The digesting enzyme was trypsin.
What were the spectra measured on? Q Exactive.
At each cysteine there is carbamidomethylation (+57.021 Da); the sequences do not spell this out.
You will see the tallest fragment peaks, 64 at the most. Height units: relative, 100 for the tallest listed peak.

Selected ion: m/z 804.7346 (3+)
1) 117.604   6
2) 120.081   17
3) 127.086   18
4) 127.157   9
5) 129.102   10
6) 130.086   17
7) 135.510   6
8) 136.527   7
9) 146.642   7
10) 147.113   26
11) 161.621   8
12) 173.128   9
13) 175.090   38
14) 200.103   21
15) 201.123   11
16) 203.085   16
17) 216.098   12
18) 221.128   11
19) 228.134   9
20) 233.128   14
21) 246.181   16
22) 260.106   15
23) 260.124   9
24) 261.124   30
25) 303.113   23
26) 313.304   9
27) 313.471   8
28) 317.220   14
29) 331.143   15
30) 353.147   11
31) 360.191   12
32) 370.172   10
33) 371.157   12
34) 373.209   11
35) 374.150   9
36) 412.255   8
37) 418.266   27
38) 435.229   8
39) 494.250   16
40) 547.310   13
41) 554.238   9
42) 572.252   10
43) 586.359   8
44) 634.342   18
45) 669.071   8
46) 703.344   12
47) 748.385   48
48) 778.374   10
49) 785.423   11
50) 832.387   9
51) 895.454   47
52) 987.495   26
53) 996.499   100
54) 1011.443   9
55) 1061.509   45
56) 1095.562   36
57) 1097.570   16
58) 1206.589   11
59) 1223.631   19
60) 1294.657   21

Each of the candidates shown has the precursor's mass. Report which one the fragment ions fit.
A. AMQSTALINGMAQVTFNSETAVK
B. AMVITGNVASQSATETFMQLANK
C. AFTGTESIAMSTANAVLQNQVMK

Choose A, AMQSTALINGMAQVTFNSETAVK.

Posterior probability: 0.99
What each peak is:
120.081	imm. F
129.102	y1-H2O
130.086	y1-NH3
147.113	y1
175.090	a2
200.103	int AQ
201.123	y4-NH3²⁺
203.085	b2
216.098	int QS
228.134	int IN
246.181	y2
260.106	int MQ
260.124	int STA
303.113	int NGM
317.220	y3
331.143	b3
373.209	int STAL
374.150	int NGMA
412.255	int ALIN
418.266	y4
547.310	y5
572.252	b6-H2O
634.342	y6
703.344	b7
748.385	y7
895.454	y8
987.495	b10
996.499	y9
1095.562	y10
1206.589	y11-NH3
1223.631	y11
1294.657	y12